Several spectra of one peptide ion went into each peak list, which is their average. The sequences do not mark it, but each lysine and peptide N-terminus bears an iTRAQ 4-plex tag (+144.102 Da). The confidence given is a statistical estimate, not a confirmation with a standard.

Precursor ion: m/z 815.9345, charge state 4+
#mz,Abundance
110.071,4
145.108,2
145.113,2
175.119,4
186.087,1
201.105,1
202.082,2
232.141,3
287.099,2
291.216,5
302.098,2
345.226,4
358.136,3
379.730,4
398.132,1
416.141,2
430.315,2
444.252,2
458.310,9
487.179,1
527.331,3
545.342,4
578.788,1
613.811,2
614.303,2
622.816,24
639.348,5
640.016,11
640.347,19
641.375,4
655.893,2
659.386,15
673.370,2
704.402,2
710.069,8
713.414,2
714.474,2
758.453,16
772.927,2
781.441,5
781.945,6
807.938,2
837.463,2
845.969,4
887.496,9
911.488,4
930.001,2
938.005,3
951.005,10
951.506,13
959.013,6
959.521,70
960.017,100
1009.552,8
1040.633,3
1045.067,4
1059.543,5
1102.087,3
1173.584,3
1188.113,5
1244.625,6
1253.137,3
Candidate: SLLSNVEGDNAVPMQHNNRPTQPLKGR [99%]
Matched intensity: 77%
Peak assignments:
imm(H): 110.071
intact tag: 145.108
y1: 175.119
int. NA: 186.087
int. SN: 202.082
b1: 232.141
int. GDN: 287.099
int. EGD: 302.098
b2: 345.226
int. GDNA: 358.136
int. EGDN: 416.141
a3: 430.315
b3: 458.310
b4-H2O: 527.331
b4: 545.342
y15+++: 640.016
y15+++ isotope: 640.347
b5-H2O: 641.375
y10++: 655.893
b5: 659.386
y11-NH3++: 704.402
y5: 714.474
b6: 758.453
y12-NH3++: 772.927
y12++: 781.441
y12++ isotope: 781.945
b7: 887.496
y15-NH3++: 951.005
y15-NH3++ isotope: 951.506
y15++: 959.521
y15++ isotope: 960.017
y8: 1040.633
b9: 1059.543
b10: 1173.584
b11: 1244.625

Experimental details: The sample originates from Plasmodium falciparum. For these spectra the fragmentation method was HCD.